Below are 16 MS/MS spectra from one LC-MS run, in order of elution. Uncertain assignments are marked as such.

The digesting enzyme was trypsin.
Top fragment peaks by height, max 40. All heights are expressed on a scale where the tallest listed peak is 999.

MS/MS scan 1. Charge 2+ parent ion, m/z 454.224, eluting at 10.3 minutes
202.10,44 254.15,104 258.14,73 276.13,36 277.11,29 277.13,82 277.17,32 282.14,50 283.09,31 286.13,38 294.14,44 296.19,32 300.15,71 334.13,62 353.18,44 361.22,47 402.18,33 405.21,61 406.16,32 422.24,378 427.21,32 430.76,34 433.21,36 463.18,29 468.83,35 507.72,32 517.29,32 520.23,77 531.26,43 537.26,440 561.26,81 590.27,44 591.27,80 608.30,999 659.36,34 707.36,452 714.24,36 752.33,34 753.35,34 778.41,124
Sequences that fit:
* EAVADFQK, 0.95
Share of listed intensity explained: 72%; Measured neutral mass: 906.433 Da; Order taken from the database: F6-K8
Peak annotations:
202.10,44 [?] 254.15,104 [?] 258.14,73 [y2-NH3] 276.13,36 [?] 277.11,29 [?] 277.13,82 [?] 277.17,32 [?] 282.14,50 [b3-H2O] 283.09,31 [?] 286.13,38 [?] 294.14,44 [?] 296.19,32 [?] 300.15,71 [b3] 334.13,62 [int. ADF] 353.18,44 [b4-H2O] 361.22,47 [?] 402.18,33 [?] 405.21,61 [y3-NH3] 406.16,32 [?] 422.24,378 [y3] 427.21,32 [?] 430.76,34 [?] 433.21,36 [?] 463.18,29 [?] 468.83,35 [?] 507.72,32 [?] 517.29,32 [?] 520.23,77 [y4-NH3] 531.26,43 [?] 537.26,440 [y4] 561.26,81 [?] 590.27,44 [?] 591.27,80 [y5-NH3] 608.30,999 [y5] 659.36,34 [?] 707.36,452 [y6] 714.24,36 [?] 752.33,34 [?] 753.35,34 [?] 778.41,124 [y7]

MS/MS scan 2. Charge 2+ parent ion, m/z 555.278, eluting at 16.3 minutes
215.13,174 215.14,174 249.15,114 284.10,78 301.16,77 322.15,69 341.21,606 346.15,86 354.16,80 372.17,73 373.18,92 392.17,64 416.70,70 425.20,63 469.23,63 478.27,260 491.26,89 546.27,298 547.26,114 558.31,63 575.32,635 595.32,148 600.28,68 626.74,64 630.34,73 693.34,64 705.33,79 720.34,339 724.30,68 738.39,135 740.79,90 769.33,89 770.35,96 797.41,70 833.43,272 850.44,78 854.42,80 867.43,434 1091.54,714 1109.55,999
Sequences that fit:
* ELEYPHPPK, 0.95
Share of listed intensity explained: 53%; Measured neutral mass: 1108.541 Da; Order taken from the database: E1-L2, P7-K9
Peak annotations:
215.13,174 [?] 215.14,174 [a2] 249.15,114 [?] 284.10,78 [?] 301.16,77 [?] 322.15,69 [?] 341.21,606 [y3] 346.15,86 [?] 354.16,80 [b3-H2O] 372.17,73 [b3] 373.18,92 [?] 392.17,64 [?] 416.70,70 [?] 425.20,63 [?] 469.23,63 [?] 478.27,260 [y4] 491.26,89 [?] 546.27,298 [precursor-H2O++] 547.26,114 [?] 558.31,63 [y5-NH3] 575.32,635 [y5] 595.32,148 [?] 600.28,68 [?] 626.74,64 [?] 630.34,73 [?] 693.34,64 [?] 705.33,79 [?] 720.34,339 [?] 724.30,68 [?] 738.39,135 [y6] 740.79,90 [?] 769.33,89 [b6] 770.35,96 [?] 797.41,70 [?] 833.43,272 [?] 850.44,78 [?] 854.42,80 [?] 867.43,434 [y7] 1091.54,714 [?] 1109.55,999 [precursor]

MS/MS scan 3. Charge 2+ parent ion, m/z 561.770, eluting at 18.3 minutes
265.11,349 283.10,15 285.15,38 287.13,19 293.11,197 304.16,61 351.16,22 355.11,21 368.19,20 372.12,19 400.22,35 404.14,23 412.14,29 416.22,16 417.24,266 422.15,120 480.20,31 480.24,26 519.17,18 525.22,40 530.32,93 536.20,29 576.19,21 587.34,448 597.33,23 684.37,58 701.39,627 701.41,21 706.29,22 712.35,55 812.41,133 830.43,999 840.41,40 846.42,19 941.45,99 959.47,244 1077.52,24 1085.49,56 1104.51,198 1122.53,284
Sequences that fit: unidentified
Measured neutral mass: 1121.525 Da

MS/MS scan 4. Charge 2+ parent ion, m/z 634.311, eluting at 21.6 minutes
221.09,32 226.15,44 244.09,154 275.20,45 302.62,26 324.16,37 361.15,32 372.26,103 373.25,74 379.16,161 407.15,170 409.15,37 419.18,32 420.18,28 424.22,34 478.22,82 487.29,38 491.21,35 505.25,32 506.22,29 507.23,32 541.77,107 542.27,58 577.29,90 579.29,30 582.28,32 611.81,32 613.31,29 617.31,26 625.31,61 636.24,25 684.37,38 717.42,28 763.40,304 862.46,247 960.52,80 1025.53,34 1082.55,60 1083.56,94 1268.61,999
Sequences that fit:
* NASYDGSTIIAR, 0.45
Measured neutral mass: 1266.607 Da
Peak annotations:
221.09,32 [?] 226.15,44 [?] 244.09,154 [?] 275.20,45 [?] 302.62,26 [?] 324.16,37 [?] 361.15,32 [?] 372.26,103 [?] 373.25,74 [?] 379.16,161 [?] 407.15,170 [?] 409.15,37 [?] 419.18,32 [?] 420.18,28 [?] 424.22,34 [?] 478.22,82 [?] 487.29,38 [?] 491.21,35 [?] 505.25,32 [?] 506.22,29 [?] 507.23,32 [?] 541.77,107 [y10++] 542.27,58 [?] 577.29,90 [y11++] 579.29,30 [?] 582.28,32 [?] 611.81,32 [?] 613.31,29 [?] 617.31,26 [?] 625.31,61 [precursor-H2O++] 636.24,25 [?] 684.37,38 [?] 717.42,28 [y7] 763.40,304 [?] 862.46,247 [?] 960.52,80 [?] 1025.53,34 [?] 1082.55,60 [y10] 1083.56,94 [?] 1268.61,999 [?]

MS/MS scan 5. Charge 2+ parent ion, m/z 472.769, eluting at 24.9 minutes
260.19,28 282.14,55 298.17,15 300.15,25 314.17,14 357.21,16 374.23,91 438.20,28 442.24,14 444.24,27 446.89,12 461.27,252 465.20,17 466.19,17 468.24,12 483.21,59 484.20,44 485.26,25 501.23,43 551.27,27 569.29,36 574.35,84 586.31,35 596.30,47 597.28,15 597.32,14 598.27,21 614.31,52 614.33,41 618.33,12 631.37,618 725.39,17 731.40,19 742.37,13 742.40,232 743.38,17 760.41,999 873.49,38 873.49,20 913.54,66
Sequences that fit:
* AIEGLSNLK, 0.98
Share of listed intensity explained: 75%; Measured neutral mass: 943.523 Da; Order taken from the database: L8-K9
Peak annotations:
260.19,28 [y2] 282.14,55 [?] 298.17,15 [?] 300.15,25 [?] 314.17,14 [b3] 357.21,16 [y3-NH3] 374.23,91 [y3] 438.20,28 [?] 442.24,14 [?] 444.24,27 [y4-NH3] 446.89,12 [?] 461.27,252 [y4] 465.20,17 [?] 466.19,17 [?] 468.24,12 [?] 483.21,59 [?] 484.20,44 [?] 485.26,25 [?] 501.23,43 [?] 551.27,27 [?] 569.29,36 [?] 574.35,84 [y5] 586.31,35 [?] 596.30,47 [?] 597.28,15 [?] 597.32,14 [?] 598.27,21 [?] 614.31,52 [?] 614.33,41 [?] 618.33,12 [?] 631.37,618 [y6] 725.39,17 [?] 731.40,19 [?] 742.37,13 [?] 742.40,232 [y7-H2O] 743.38,17 [y7-NH3] 760.41,999 [y7] 873.49,38 [?] 873.49,20 [y8] 913.54,66 [?]

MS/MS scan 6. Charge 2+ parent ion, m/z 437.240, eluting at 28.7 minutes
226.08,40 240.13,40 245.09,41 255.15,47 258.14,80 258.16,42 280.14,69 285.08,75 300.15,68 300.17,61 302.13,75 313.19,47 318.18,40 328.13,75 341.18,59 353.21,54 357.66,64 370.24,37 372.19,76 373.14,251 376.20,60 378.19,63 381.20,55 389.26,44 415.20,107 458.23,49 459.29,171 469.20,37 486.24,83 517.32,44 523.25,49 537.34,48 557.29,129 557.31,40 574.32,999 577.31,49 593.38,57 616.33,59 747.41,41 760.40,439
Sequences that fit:
* LWDALQK, 0.60
Measured neutral mass: 872.465 Da
Peak annotations:
226.08,40 [?] 240.13,40 [?] 245.09,41 [?] 255.15,47 [?] 258.14,80 [y2-NH3] 258.16,42 [?] 280.14,69 [?] 285.08,75 [?] 300.15,68 [?] 300.17,61 [b2] 302.13,75 [?] 313.19,47 [int. ALQ] 318.18,40 [?] 328.13,75 [?] 341.18,59 [?] 353.21,54 [?] 357.66,64 [?] 370.24,37 [?] 372.19,76 [y6-NH3++] 373.14,251 [?] 376.20,60 [?] 378.19,63 [?] 381.20,55 [?] 389.26,44 [?] 415.20,107 [b3] 458.23,49 [?] 459.29,171 [y4] 469.20,37 [?] 486.24,83 [b4] 517.32,44 [?] 523.25,49 [?] 537.34,48 [?] 557.29,129 [y5-NH3] 557.31,40 [?] 574.32,999 [y5] 577.31,49 [?] 593.38,57 [?] 616.33,59 [?] 747.41,41 [?] 760.40,439 [y6]

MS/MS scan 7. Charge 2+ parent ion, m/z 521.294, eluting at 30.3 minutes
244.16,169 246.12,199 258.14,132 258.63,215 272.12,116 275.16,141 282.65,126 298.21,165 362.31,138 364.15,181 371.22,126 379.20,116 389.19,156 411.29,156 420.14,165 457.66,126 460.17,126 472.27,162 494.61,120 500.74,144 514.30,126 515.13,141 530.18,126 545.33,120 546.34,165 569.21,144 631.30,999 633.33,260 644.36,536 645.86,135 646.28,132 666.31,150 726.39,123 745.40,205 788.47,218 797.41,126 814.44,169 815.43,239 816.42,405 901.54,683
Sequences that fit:
* ILALPNTDGK, 0.30
Measured neutral mass: 1040.573 Da
Peak annotations:
244.16,169 [?] 246.12,199 [?] 258.14,132 [?] 258.63,215 [?] 272.12,116 [?] 275.16,141 [?] 282.65,126 [?] 298.21,165 [b3] 362.31,138 [?] 364.15,181 [?] 371.22,126 [?] 379.20,116 [?] 389.19,156 [?] 411.29,156 [b4] 420.14,165 [?] 457.66,126 [?] 460.17,126 [?] 472.27,162 [?] 494.61,120 [?] 500.74,144 [?] 514.30,126 [?] 515.13,141 [?] 530.18,126 [?] 545.33,120 [?] 546.34,165 [?] 569.21,144 [?] 631.30,999 [y6] 633.33,260 [?] 644.36,536 [?] 645.86,135 [?] 646.28,132 [?] 666.31,150 [?] 726.39,123 [y7-H2O] 745.40,205 [?] 788.47,218 [?] 797.41,126 [y8-H2O] 814.44,169 [?] 815.43,239 [y8] 816.42,405 [?] 901.54,683 [?]

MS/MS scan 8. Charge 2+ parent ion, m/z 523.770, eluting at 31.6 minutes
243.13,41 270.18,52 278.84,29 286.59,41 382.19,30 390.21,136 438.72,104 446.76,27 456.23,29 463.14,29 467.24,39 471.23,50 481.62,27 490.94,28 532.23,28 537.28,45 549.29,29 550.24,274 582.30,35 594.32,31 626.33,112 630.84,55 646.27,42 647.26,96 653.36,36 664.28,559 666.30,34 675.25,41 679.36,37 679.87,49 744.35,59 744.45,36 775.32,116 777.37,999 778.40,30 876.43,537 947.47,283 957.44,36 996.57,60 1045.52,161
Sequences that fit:
* VAVLNC(cam)WGK, 0.95
Share of listed intensity explained: 68%; Measured neutral mass: 1045.525 Da; Order taken from the database: W7-K9
Peak annotations:
243.13,41 [?] 270.18,52 [b3] 278.84,29 [?] 286.59,41 [?] 382.19,30 [?] 390.21,136 [y3] 438.72,104 [y7++] 446.76,27 [?] 456.23,29 [?] 463.14,29 [?] 467.24,39 [?] 471.23,50 [?] 481.62,27 [?] 490.94,28 [?] 532.23,28 [y4-H2O] 537.28,45 [?] 549.29,29 [?] 550.24,274 [y4] 582.30,35 [?] 594.32,31 [?] 626.33,112 [?] 630.84,55 [?] 646.27,42 [?] 647.26,96 [y5-NH3] 653.36,36 [?] 664.28,559 [y5] 666.30,34 [?] 675.25,41 [?] 679.36,37 [?] 679.87,49 [?] 744.35,59 [?] 744.45,36 [?] 775.32,116 [?] 777.37,999 [y6] 778.40,30 [?] 876.43,537 [y7] 947.47,283 [y8] 957.44,36 [?] 996.57,60 [?] 1045.52,161 [?]

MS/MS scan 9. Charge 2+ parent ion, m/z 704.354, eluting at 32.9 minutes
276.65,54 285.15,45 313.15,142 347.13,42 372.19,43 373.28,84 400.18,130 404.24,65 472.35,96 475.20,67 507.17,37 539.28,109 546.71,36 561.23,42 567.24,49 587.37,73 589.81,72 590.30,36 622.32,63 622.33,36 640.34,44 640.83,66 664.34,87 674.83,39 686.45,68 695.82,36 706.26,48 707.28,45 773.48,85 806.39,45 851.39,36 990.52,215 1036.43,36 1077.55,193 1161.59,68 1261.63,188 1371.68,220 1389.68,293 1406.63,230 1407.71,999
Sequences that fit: unidentified
Measured neutral mass: 1406.693 Da

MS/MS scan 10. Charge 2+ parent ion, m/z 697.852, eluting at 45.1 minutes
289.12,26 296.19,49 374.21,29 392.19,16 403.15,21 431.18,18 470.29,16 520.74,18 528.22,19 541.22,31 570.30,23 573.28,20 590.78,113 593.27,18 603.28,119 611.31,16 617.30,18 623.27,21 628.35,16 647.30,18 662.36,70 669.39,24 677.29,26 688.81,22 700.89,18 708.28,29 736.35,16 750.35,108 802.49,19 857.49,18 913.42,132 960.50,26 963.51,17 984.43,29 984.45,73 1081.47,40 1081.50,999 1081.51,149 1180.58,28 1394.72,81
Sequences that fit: unidentified
Measured neutral mass: 1393.689 Da

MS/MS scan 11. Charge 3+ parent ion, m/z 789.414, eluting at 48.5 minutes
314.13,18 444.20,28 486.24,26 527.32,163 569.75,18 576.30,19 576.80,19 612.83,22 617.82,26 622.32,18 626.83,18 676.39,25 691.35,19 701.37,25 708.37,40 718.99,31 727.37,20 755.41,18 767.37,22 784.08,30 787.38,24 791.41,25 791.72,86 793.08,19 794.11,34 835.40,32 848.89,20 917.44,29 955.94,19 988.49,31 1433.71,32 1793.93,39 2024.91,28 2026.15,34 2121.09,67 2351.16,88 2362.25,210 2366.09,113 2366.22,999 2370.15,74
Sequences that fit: none found
Measured neutral mass: 2365.220 Da

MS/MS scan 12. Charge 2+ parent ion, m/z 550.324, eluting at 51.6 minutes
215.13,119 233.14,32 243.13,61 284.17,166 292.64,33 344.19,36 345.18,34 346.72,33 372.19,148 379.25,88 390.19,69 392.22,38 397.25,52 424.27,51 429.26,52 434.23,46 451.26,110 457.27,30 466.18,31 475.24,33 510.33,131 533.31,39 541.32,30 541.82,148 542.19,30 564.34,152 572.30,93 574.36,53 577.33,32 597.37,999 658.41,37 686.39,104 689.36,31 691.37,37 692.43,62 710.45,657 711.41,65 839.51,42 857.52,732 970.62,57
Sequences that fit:
* ELFISLIHK, 0.99
Share of listed intensity explained: 77%; Measured neutral mass: 1098.633 Da; Order taken from the database: H8-K9
Peak annotations:
215.13,119 [a2] 233.14,32 [?] 243.13,61 [?] 284.17,166 [y2] 292.64,33 [?] 344.19,36 [?] 345.18,34 [?] 346.72,33 [y6-H2O++] 372.19,148 [b3-H2O] 379.25,88 [?] 390.19,69 [b3] 392.22,38 [?] 397.25,52 [y3] 424.27,51 [?] 429.26,52 [y7++] 434.23,46 [?] 451.26,110 [int. SLIH] 457.27,30 [?] 466.18,31 [?] 475.24,33 [?] 510.33,131 [y4] 533.31,39 [?] 541.32,30 [precursor-H2O++] 541.82,148 [precursor-NH3++] 542.19,30 [?] 564.34,152 [?] 572.30,93 [b5-H2O] 574.36,53 [?] 577.33,32 [?] 597.37,999 [y5] 658.41,37 [?] 686.39,104 [?] 689.36,31 [?] 691.37,37 [?] 692.43,62 [y6-H2O] 710.45,657 [y6] 711.41,65 [?] 839.51,42 [y7-H2O] 857.52,732 [y7] 970.62,57 [y8]

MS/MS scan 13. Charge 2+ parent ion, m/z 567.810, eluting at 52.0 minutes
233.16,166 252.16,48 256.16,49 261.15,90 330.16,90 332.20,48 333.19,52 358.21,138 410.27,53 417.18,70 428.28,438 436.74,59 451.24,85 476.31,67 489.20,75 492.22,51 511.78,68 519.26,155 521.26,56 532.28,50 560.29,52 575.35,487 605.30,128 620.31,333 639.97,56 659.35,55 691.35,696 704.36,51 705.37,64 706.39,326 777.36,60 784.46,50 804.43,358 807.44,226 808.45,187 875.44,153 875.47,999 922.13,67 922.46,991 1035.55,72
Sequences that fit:
* VIDTMFPIAK, 0.99
Share of listed intensity explained: 35%; Measured neutral mass: 1133.605 Da; Order taken from the database: P7-K10
Peak annotations:
233.16,166 [?] 252.16,48 [?] 256.16,49 [?] 261.15,90 [?] 330.16,90 [?] 332.20,48 [?] 333.19,52 [?] 358.21,138 [?] 410.27,53 [?] 417.18,70 [?] 428.28,438 [y4] 436.74,59 [?] 451.24,85 [?] 476.31,67 [?] 489.20,75 [?] 492.22,51 [?] 511.78,68 [?] 519.26,155 [?] 521.26,56 [?] 532.28,50 [?] 560.29,52 [?] 575.35,487 [y5] 605.30,128 [?] 620.31,333 [?] 639.97,56 [?] 659.35,55 [?] 691.35,696 [?] 704.36,51 [?] 705.37,64 [?] 706.39,326 [y6] 777.36,60 [?] 784.46,50 [?] 804.43,358 [?] 807.44,226 [y7] 808.45,187 [?] 875.44,153 [?] 875.47,999 [?] 922.13,67 [?] 922.46,991 [y8] 1035.55,72 [y9]

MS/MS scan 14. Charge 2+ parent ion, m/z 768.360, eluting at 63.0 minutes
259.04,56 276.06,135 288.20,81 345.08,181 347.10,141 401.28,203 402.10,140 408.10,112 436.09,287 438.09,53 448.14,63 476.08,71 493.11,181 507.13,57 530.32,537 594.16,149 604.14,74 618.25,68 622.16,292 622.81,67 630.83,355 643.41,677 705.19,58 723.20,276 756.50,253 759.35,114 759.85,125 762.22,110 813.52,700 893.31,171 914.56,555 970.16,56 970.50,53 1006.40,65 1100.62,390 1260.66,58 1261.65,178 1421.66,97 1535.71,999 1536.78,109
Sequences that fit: unidentified
Measured neutral mass: 1534.705 Da

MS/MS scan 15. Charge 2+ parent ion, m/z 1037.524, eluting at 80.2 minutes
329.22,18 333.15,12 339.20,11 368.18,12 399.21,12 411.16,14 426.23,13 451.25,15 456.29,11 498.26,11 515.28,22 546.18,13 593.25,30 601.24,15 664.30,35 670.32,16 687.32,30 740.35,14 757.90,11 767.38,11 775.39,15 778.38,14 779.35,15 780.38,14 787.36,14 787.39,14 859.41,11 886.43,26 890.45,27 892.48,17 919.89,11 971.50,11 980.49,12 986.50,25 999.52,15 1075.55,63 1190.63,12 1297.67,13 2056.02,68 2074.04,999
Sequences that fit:
* IGSVSTMVRGSPDDALAEIR, 0.60
Measured neutral mass: 2073.033 Da
Peak annotations:
329.22,18 [?] 333.15,12 [?] 339.20,11 [b4-H2O] 368.18,12 [?] 399.21,12 [?] 411.16,14 [?] 426.23,13 [b5-H2O] 451.25,15 [?] 456.29,11 [?] 498.26,11 [?] 515.28,22 [?] 546.18,13 [?] 593.25,30 [?] 601.24,15 [?] 664.30,35 [?] 670.32,16 [?] 687.32,30 [?] 740.35,14 [?] 757.90,11 [?] 767.38,11 [?] 775.39,15 [b8] 778.38,14 [?] 779.35,15 [?] 780.38,14 [?] 787.36,14 [?] 787.39,14 [?] 859.41,11 [y16++] 886.43,26 [?] 890.45,27 [?] 892.48,17 [?] 919.89,11 [?] 971.50,11 [b10-NH3] 980.49,12 [?] 986.50,25 [?] 999.52,15 [y9] 1075.55,63 [b11] 1190.63,12 [?] 1297.67,13 [?] 2056.02,68 [?] 2074.04,999 [?]

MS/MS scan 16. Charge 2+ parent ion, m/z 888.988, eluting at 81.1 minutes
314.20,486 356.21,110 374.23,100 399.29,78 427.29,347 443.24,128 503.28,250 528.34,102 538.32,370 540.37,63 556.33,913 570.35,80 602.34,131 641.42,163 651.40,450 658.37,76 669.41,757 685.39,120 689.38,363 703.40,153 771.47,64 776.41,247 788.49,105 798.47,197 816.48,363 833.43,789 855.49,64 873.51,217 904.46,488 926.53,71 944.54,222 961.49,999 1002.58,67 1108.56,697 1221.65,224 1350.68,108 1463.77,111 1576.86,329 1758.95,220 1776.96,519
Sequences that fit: no peptide assigned
Measured neutral mass: 1775.961 Da